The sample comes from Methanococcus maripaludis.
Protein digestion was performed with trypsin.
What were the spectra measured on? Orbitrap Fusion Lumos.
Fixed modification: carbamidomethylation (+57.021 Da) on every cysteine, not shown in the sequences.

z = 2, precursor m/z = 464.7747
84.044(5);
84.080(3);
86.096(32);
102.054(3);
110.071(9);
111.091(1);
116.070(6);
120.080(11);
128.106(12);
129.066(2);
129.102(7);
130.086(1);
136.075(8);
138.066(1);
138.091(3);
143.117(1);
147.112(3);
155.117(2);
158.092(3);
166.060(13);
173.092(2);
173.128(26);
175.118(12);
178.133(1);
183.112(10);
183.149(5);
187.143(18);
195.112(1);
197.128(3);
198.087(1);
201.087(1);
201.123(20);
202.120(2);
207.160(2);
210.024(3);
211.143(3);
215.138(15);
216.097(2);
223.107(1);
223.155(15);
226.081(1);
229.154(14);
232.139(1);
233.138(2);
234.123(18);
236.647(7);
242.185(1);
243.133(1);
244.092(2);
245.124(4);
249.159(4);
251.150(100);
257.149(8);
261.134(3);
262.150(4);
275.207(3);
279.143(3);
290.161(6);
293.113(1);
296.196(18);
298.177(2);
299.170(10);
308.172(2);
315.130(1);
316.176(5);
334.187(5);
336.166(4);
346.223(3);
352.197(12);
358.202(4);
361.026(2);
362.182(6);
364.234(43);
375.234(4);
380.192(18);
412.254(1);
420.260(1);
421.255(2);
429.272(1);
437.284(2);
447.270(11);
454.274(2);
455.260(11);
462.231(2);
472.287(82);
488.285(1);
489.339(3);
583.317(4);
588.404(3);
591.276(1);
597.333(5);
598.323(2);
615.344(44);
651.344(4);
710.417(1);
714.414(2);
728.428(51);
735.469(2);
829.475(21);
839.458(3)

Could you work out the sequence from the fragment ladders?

In neutral form, the 2+ precursor at m/z 464.7747 has a mass of 927.535 Da.

y ions: C-terminus first, starting mass water plus a proton (19.018):
y1 175.118: +156.100 = R
y2 262.150: +87.032 = S
y3 375.234: +113.084 = L/I
y4 472.287: +97.053 = P
y5 615.344: +143.057 = E(+14.02)
y6 728.428: +113.084 = L/I
y7 829.475: +101.047 = T
What remains between the final y ion and the whole peptide (MH+)? 99.07 = V

With a calculated mass of 927.539 Da, VTIE[Methyl]PLSR is the matched peptide. The masses do not tell L from I, so that choice is not read from the ladders.

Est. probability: 0.90
Fragment ions:
| m/z | ion |
|---|---|
| 175.12 | y(1) |
| 262.15 | y(2) |
| 375.23 | y(3) |
| 472.29 | y(4) |
| 236.65 | y(4)^2+ |
| 615.34 | y(5) |
| 308.17 | y(5)^2+ |
| 728.43 | y(6) |
| 829.48 | y(7) |
| 201.12 | b(2) |
| 158.09 | y(1)-NH3 |
| 245.12 | y(2)-NH3 |
| 454.27 | y(4)-H2O |
| 455.26 | y(4)-NH3 |
| 597.33 | y(5)-H2O |
| 598.32 | y(5)-NH3 |
| 299.17 | y(5)-H2O^2+ |
| 710.42 | y(6)-H2O |
| 183.11 | b(2)-H2O |
| 296.20 | b(3)-H2O |
| 173.13 | a(2) |
| 183.15 | internal PL-CO |
| 187.14 | internal TI-CO |
| 197.13 | internal TI-H2O |
| 211.14 | internal PL |
| 215.14 | internal TI |
| 229.15 | internal IE[Methyl]-CO |
| 257.15 | internal IE[Methyl] |
| 298.18 | internal PLS |
| 86.10 | Imm-L/I |